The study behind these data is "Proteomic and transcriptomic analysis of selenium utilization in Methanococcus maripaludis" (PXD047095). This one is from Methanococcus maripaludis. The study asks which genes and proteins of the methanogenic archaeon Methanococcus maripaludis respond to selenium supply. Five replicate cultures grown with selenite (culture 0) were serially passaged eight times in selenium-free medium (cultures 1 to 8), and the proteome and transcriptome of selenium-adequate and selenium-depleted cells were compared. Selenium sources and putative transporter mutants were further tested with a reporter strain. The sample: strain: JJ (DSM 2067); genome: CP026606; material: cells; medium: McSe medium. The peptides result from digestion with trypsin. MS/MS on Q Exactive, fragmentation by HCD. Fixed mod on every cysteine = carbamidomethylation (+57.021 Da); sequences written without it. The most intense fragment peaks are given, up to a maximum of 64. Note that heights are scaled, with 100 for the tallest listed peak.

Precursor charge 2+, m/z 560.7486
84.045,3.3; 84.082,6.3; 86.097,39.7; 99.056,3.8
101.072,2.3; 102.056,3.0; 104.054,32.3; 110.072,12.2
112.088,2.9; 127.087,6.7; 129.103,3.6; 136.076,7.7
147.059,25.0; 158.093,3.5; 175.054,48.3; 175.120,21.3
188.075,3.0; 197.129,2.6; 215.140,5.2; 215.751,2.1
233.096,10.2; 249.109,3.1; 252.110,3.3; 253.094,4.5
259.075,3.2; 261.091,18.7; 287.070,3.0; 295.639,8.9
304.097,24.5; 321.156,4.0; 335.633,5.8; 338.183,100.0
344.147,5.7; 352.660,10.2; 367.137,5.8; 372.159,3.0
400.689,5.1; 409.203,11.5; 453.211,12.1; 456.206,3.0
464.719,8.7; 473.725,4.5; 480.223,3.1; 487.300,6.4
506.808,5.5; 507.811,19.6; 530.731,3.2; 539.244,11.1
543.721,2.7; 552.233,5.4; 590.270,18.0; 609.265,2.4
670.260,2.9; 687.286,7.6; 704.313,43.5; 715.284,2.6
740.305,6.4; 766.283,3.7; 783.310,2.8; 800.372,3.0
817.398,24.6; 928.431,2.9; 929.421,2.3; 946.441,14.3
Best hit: [+43.0058]-MEINHDYR [90%]
Mods: carbamylation on the N-terminus
Intensity explained: 78%
Cleavages seen: 7 of 7
Species: Methanococcus maripaludis
Ion assignments:
- y1, 175.120
- y2, 338.183
- y3, 453.211
- y4, 590.270
- y4^2, 295.639
- y5, 704.313
- y5^2, 352.660
- y6, 817.398
- y6^2, 409.203
- y7, 946.441
- y7^2, 473.725
- b1, 175.054
- b2, 304.097
- b6, 783.310
- y1-17, 158.093
- y2-17, 321.156
- y5-17, 687.286
- y5-17^2, 344.147
- y6-17, 800.372
- y6-17^2, 400.689
- y7-18, 928.431
- y7-17, 929.421
- y7-18^2, 464.719
- b6-17, 766.283
- a1, 147.059
- precursor-17^2, 552.233
- NH internal, 252.110
- HD internal, 253.094
- NHD internal, 367.137
- INHD internal, 480.223
- immonium E-18, 84.045
- immonium L/I, 86.097
- immonium E, 102.056
- immonium M, 104.054
- immonium H, 110.072
- immonium R-17, 112.088
- immonium Y, 136.076